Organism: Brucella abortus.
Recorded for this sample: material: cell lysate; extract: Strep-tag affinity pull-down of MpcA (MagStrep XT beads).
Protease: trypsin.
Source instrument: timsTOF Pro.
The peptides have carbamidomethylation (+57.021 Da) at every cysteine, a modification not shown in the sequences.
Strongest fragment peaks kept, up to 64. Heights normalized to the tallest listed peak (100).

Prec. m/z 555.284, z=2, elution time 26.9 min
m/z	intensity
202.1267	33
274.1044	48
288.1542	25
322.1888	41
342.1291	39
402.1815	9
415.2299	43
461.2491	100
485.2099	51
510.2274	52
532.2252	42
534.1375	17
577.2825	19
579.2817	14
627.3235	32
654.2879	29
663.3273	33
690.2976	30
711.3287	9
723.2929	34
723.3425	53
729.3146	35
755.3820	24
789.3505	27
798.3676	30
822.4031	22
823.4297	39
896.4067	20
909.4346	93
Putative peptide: SLSVFDGQTR, probability 0.90
Modified residues: none; Molecular formula: C47H76N14O17; Theoretical neutral mass: 1108.5513 Da; Explained intensity: 28%; From protein: DUF3108 domain-containing protein (BruAb1_1991, Q57AP1); Organism: Brucella abortus; Precursor neutral mass: 1108.553 Da; Residues the ladder does not order: S1-L2, F5-D6, G7-R10
Fragment annotation: 288.1542 b3, 461.2491 y4, 723.3425 y6, 822.4031 y7, 909.4346 y8